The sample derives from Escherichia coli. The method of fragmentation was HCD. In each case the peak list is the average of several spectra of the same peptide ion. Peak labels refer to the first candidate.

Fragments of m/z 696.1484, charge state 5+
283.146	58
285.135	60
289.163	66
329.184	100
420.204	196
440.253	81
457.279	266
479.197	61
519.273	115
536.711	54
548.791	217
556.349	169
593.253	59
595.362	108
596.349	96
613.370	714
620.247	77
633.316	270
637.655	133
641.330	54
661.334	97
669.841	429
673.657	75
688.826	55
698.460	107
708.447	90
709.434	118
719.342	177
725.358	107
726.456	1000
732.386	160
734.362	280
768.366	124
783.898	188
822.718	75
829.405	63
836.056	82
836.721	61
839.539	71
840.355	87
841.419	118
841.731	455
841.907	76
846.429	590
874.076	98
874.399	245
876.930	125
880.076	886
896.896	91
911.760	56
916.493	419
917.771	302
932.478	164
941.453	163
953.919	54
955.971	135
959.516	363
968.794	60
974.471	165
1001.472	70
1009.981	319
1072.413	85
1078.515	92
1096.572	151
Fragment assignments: {"b7": 726.456, "y23^3": 880.076, "b6": 613.370, "y7": 846.429, "y22^3": 841.731, "y12^2": 669.841, "y8": 959.516, "y18^2": 1009.981, "y24^3": 917.771, "y13^2": 734.362, "y5": 633.316, "b4": 457.279, "y9^2": 548.791, "y3": 420.204, "y14^2": 783.898, "y19^3": 719.342, "b5": 556.349, "y26^3": 974.471, "y17^2": 941.453, "y6": 732.386, "y9": 1096.572, "b17^2": 955.971, "b17^3": 637.655, "y16^2": 876.930, "y20^3": 768.366, "y15^2": 841.419, "b7-17": 709.434, "y4": 519.273, "b6-18": 595.362, "a7": 698.460, "y13-18^2": 725.358, "TNL internal": 329.184, "y12-17^2": 661.334, "b6-17": 596.349, "y19^2": 1078.515, "b7-18": 708.447, "b4-17": 440.253, "y15^2 M+1": 841.907, "y18^3": 673.657, "y21^3": 822.718, "b8": 839.539, "y18-17^2": 1001.472, "y2": 289.163, "y7-17": 829.405, "FH internal": 285.135, "y11^2": 641.330}
Best match: KTNLVGLLDGYFHHEADVEGGQHLNVNVMNR (99%)
Chemical formula: C151H234N46O47S
Matched intensity: 84%
Cleavages seen: 25 of 30
Protein match: PFL-like enzyme TdcE (tdcE, P42632)